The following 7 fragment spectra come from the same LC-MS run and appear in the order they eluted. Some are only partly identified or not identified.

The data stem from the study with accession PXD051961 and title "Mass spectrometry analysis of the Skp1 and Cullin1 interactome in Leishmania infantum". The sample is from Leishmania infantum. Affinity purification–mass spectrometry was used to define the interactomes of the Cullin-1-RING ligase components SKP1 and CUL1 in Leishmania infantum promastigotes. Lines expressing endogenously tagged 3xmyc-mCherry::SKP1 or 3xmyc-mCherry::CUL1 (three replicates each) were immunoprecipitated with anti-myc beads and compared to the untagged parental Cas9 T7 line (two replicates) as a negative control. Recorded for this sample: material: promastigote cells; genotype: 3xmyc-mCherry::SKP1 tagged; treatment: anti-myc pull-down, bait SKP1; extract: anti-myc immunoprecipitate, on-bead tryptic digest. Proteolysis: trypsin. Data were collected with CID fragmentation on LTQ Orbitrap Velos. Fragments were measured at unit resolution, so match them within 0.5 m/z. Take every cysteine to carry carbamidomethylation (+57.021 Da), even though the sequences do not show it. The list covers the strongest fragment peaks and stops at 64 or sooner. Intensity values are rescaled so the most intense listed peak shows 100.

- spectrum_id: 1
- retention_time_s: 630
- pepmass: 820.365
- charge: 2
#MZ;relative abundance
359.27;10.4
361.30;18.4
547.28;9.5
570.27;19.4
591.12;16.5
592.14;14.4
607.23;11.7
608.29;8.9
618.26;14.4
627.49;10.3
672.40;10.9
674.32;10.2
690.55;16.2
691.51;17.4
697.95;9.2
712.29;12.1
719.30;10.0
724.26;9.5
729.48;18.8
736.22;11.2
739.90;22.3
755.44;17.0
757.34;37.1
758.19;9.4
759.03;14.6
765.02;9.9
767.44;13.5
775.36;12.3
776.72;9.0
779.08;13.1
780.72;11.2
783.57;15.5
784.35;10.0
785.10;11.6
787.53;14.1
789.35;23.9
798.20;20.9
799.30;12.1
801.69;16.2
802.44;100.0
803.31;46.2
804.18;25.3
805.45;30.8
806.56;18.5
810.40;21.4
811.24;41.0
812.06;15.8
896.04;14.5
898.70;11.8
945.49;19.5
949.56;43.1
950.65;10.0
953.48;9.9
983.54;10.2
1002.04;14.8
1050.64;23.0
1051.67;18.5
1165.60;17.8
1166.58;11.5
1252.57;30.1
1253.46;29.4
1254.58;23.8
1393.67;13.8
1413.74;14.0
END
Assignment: ESGISDTGSNGSSVDAR with an M+1 precursor, 98%
Share of listed intensity explained: 33%
Peak labels:
a4+: 359.27
y3+: 361.30
y5+: 547.28
b7-H2O+: 672.40
y7+: 691.51
b8-H2O+: 729.48
y16++: 755.44
y8+: 805.45
y8+ isotope: 806.56
precursor-H2O++: 811.24
y10+: 949.56
y10+ isotope: 950.65
y11+: 1050.64
y11+ isotope: 1051.67
y12+: 1165.60
y12+ isotope: 1166.58
y13+: 1252.57
y13+ isotope: 1253.46
b15+: 1393.67

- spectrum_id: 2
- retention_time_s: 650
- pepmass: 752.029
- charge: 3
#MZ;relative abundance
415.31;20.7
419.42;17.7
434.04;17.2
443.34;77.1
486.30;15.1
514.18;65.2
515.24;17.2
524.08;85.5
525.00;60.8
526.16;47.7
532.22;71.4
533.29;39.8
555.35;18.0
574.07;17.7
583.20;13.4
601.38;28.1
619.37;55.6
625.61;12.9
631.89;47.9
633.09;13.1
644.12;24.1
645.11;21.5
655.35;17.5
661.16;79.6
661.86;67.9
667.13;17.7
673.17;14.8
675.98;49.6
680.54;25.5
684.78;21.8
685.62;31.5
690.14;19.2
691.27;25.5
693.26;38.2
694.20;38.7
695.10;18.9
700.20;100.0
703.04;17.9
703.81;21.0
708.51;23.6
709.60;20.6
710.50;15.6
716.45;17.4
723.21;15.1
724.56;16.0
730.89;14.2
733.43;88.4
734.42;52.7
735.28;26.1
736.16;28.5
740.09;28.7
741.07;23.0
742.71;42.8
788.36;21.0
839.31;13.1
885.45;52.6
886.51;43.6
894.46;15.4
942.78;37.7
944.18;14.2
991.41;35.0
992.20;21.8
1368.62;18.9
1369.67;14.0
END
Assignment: AGSGPPSSSRPASQTPPACPTSR with an M+1 precursor, 70% or anything else, 30%
Peak labels:
y11++: 601.38
y19+++: 661.16
b15++: 684.78
y13++: 685.62
y6+: 691.27
b16-H2O++: 724.56
b16++: 733.43
y7+: 788.36
y8+: 885.45
y18++: 942.78
y19++: 991.41
b15+: 1368.62

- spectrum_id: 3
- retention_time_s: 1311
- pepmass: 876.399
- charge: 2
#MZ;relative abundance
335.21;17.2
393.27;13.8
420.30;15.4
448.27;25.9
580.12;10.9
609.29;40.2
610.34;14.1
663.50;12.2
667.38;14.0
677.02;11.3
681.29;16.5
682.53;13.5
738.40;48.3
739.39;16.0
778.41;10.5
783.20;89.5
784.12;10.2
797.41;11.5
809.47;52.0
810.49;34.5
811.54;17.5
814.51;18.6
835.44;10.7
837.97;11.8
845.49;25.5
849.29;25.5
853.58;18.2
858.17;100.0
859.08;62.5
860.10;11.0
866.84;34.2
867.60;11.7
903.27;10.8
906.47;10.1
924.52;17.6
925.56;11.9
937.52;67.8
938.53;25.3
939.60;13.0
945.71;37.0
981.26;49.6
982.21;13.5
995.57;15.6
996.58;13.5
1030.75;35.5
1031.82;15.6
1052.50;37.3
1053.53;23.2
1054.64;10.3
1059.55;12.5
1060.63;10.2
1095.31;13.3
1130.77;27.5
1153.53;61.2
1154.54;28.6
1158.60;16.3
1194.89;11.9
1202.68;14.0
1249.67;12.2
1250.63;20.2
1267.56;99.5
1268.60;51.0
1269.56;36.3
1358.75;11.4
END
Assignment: EGPSLNTDGAAESEFAR with an M+1 precursor, 99%
Share of listed intensity explained: 49%
Peak labels:
y3+: 393.27
y5+: 609.29
y5+ isotope: 610.34
b7-H2O+: 681.29
y6+: 738.40
y6+ isotope: 739.39
y15++: 783.20
b8-NH3+: 797.41
y7+: 809.47
y7+ isotope: 810.49
b8+: 814.51
precursor-H2O++: 866.84
b10-H2O+: 924.52
b10-H2O+ isotope: 925.56
y9+: 937.52
y9+ isotope: 938.53
y10+: 1052.50
y10+ isotope: 1053.53
y11+: 1153.53
y11+ isotope: 1154.54
y12+: 1267.56
y12+ isotope: 1268.60

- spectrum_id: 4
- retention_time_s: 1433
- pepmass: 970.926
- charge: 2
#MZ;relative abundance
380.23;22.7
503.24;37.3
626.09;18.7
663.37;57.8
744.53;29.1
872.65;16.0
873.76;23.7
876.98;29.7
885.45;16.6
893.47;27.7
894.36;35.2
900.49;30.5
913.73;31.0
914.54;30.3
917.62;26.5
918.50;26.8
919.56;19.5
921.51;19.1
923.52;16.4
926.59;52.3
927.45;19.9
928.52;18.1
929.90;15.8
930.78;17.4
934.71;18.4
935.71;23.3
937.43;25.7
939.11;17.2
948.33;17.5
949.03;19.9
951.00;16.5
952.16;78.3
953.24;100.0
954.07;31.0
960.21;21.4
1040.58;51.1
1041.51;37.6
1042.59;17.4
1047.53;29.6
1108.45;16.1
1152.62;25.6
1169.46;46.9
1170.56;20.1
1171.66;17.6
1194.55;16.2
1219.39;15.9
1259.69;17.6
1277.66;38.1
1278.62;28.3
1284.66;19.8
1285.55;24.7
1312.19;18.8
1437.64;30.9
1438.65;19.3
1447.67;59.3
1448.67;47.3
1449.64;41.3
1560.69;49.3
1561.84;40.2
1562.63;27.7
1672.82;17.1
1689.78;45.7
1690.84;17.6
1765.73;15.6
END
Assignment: IHEIYDEFTECPACR with an M+1 precursor, 99%
Share of listed intensity explained: 45%
Peak labels:
b3+: 380.23
y4+: 503.24
y5+: 663.37
y7+: 893.47
b7+: 900.49
y8+: 1040.58
y8+ isotope: 1041.51
b8+: 1047.53
y9-NH3+: 1152.62
y9+: 1169.46
y9+ isotope: 1170.56
b10-H2O+: 1259.69
b10+: 1277.66
b10+ isotope: 1278.62
y10+: 1284.66
b11+: 1437.64
b11+ isotope: 1438.65
y11+: 1447.67
y11+ isotope: 1448.67
y12+: 1560.69
y12+ isotope: 1561.84
y13-NH3+: 1672.82
y13+: 1689.78
y13+ isotope: 1690.84
b14+: 1765.73

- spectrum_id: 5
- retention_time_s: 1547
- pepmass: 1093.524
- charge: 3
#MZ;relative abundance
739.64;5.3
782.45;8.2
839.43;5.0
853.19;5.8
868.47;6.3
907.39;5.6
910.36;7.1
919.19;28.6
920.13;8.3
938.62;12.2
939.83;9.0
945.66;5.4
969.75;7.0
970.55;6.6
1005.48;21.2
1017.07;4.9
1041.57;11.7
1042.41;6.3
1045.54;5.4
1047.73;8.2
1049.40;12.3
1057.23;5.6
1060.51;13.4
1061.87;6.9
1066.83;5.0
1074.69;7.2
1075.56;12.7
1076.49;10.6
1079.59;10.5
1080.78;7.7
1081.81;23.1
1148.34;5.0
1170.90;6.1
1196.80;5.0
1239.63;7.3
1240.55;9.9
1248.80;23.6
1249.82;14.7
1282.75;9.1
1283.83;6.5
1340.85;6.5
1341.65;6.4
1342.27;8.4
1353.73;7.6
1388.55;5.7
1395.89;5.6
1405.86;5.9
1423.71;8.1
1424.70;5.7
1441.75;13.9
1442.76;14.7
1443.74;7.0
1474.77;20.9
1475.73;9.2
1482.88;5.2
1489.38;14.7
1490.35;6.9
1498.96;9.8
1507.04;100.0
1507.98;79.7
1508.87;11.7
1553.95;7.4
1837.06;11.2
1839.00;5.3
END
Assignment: HQPQGSFPTVCTTPGEAEASTGVVEIEHPSK with an M+1 precursor, 90%
Share of listed intensity explained: 41%
Peak labels:
b7+: 782.45
y7+: 839.43
y18++: 919.19
y8+: 938.62
y19++: 969.75
y30+++: 1047.73
b10+: 1079.59
b10+ isotope: 1080.78
b23++: 1170.90
b11+: 1239.63
y24++: 1248.80
y12+: 1282.75
y12+ isotope: 1283.83
y13+: 1353.73
b27++: 1405.86
b13-H2O+: 1423.71
b13+: 1441.75
b13+ isotope: 1442.76
y14+: 1482.88
y29++: 1507.04
y15+: 1553.95
y18+: 1837.06

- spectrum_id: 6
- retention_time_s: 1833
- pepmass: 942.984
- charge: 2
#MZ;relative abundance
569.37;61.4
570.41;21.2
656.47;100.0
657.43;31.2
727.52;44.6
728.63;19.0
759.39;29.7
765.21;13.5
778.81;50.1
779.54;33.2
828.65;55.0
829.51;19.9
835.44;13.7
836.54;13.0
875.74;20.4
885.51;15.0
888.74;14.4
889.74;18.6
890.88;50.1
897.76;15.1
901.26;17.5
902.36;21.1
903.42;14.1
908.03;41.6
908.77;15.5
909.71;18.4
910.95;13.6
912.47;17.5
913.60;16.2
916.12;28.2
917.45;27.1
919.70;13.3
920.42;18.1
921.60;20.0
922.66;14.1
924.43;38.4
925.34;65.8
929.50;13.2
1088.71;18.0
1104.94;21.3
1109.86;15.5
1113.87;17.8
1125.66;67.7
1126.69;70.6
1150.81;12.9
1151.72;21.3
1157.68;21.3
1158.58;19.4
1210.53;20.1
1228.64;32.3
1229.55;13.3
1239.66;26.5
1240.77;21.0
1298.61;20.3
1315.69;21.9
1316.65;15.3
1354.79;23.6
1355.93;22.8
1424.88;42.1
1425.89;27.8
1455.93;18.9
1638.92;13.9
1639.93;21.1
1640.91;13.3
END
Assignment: EVVTTDNPDWASPLIAR with an M+1 precursor, 99%
Share of listed intensity explained: 45%
Peak labels:
y5+: 569.37
y5+ isotope: 570.41
y6+: 656.47
y6+ isotope: 657.43
y7+: 727.52
b7+: 759.39
y14++: 778.81
y15++: 828.65
y8+: 913.60
y10+: 1125.66
b10+: 1157.68
b10+ isotope: 1158.58
b11-H2O+: 1210.53
b11+: 1228.64
b11+ isotope: 1229.55
y11+: 1239.66
y11+ isotope: 1240.77
b12-NH3+: 1298.61
b12+: 1315.69
b12+ isotope: 1316.65
y12+: 1354.79
y12+ isotope: 1355.93
y13+: 1455.93
b15+ or y15-NH3+: 1638.92

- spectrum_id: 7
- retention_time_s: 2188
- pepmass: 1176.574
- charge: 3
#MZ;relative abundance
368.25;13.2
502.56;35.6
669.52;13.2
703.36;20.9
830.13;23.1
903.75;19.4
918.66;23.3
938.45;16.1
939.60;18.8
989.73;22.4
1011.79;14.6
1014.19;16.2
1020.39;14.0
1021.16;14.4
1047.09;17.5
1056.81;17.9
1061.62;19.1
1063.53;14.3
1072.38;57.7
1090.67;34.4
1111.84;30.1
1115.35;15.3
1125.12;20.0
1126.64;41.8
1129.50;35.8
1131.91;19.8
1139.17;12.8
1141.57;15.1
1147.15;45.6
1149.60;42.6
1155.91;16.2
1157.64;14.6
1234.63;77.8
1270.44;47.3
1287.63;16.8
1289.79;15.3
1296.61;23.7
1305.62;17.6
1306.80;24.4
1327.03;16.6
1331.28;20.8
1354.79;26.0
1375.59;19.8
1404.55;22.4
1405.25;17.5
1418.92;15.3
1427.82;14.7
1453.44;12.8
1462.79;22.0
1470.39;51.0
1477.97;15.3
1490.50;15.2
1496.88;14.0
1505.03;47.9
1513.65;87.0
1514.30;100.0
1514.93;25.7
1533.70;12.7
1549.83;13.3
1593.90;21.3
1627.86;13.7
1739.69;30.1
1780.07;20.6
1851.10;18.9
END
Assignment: TCEWSDAVGGHTLPLSSPAAAIASGTASELSPETR with an M+1 precursor, 90%
Share of listed intensity explained: 28%
Peak labels:
y4+: 502.56
y8+: 918.66
b18-H2O++: 939.60
y9+: 989.73
b10+: 1063.53
y10+: 1090.67
b22++: 1111.84
b23++: 1147.15
y12+: 1234.63
y27++: 1289.79
y13+ or b27++: 1305.62
b29-H2O++: 1404.55
y14+: 1418.92
b31++: 1513.65